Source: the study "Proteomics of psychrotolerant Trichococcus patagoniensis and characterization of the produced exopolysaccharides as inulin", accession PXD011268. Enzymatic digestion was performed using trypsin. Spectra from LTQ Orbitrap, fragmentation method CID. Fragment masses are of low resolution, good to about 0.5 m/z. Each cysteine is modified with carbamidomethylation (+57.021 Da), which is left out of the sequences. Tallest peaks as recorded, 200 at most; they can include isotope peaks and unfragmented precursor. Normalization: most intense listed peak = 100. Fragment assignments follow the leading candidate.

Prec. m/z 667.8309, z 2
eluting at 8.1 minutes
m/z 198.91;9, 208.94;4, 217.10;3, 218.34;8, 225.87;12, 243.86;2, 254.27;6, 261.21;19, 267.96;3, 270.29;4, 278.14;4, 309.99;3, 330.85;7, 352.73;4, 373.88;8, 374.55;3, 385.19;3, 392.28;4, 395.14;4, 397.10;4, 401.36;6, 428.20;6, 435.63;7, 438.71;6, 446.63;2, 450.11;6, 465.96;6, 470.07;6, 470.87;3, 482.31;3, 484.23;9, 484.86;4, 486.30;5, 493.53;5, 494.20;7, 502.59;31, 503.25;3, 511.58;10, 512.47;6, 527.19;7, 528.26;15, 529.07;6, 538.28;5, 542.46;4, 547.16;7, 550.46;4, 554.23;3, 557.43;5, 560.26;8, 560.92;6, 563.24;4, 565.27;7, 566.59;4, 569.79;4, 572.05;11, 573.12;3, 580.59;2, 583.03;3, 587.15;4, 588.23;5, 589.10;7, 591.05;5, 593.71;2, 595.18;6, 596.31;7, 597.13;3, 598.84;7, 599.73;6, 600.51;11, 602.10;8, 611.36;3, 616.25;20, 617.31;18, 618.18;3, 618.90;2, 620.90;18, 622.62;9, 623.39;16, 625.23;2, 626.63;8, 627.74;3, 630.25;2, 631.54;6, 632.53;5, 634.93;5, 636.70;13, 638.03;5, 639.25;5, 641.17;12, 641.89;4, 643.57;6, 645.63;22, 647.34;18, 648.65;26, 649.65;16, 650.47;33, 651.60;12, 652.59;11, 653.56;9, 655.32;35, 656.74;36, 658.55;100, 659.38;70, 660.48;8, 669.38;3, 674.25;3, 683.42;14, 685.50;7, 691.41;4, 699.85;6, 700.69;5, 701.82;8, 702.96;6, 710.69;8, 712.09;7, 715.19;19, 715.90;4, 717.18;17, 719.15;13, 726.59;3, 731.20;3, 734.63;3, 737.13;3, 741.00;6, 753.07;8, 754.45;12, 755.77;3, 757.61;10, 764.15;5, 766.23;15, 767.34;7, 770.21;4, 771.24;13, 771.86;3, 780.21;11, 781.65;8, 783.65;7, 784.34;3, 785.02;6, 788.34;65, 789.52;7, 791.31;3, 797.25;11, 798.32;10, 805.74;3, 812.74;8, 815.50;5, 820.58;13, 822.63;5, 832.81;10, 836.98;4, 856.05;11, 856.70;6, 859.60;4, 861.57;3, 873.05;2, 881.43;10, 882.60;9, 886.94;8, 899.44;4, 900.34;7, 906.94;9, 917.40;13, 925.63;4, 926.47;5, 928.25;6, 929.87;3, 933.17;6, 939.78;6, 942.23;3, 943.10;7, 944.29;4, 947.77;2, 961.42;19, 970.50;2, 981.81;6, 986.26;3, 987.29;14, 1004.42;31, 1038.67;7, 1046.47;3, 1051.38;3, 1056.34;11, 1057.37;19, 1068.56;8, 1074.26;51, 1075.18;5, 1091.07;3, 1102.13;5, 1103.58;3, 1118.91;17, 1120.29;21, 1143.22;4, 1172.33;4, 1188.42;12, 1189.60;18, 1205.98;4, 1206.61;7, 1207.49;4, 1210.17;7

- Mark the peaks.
  658.55,precursor-H2O²⁺
788.34,y_7
1074.26,b_10
502.59,y_9²⁺
1004.42,y_9
616.25,y_5
261.21,y_2
961.42,b_9
1057.37,b_10-NH3
717.18,y_6
917.40,y_8
719.15,b_7
1188.42,b_11
1056.34,b_10-H2O
484.23,y_4-H2O
198.91,b_2-NH3
547.16,b_5
789.52,y_7 iso1
1075.18,b_10 iso1

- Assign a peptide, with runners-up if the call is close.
  TNDSEATNKLNK - confident

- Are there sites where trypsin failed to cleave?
  n = 1; after K9.

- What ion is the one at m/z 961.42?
  The peak at m/z 961.42 is the ion b_9, which here means the first 9 residues (TNDSEATNK), charge 1+.